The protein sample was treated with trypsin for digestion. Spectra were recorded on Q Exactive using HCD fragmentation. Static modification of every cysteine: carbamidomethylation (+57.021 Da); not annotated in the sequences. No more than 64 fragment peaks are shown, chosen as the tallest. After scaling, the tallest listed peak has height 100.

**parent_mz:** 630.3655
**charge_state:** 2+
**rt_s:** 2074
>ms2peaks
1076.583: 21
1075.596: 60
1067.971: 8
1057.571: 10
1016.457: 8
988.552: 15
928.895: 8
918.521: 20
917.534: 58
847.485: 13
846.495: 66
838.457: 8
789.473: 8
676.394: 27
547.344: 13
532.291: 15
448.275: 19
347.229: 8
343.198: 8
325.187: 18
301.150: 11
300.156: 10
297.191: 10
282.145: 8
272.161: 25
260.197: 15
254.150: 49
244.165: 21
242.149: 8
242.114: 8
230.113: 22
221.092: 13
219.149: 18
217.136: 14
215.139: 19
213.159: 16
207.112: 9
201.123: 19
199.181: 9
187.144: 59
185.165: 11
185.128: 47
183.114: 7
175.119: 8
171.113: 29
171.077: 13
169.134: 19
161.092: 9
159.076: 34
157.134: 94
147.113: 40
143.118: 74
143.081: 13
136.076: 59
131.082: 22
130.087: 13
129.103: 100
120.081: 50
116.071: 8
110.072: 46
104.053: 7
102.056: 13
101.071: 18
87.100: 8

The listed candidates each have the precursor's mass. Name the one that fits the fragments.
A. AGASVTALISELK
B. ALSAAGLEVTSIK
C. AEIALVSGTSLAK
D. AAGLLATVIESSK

B (ALSAAGLEVTSIK). Compare the matched b and y ions: 2 for A, 14 for B, 1 for C and 2 for D.

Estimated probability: 99%
Assigned peaks: {"102.056": "immonium E", "129.103": "y1-H2O", "130.087": "y1-NH3", "131.082": "int SA-CO", "143.081": "int AA", "143.118": "int GL-CO", "147.113": "y1", "157.134": "a2", "159.076": "int SA", "171.113": "int GL", "183.114": "int LS-H2O", "185.128": "b2", "201.123": "int LS", "230.113": "int SAA", "242.149": "int AGL", "244.165": "a3", "254.150": "b3-H2O", "260.197": "y2", "272.161": "b3", "282.145": "int GLE-H2O", "300.156": "int GLE", "325.187": "b4-H2O", "343.198": "b4", "347.229": "y3", "448.275": "y4", "547.344": "y5", "676.394": "y6", "789.473": "y7", "846.495": "y8", "917.534": "y9", "988.552": "y10", "1075.596": "y11"}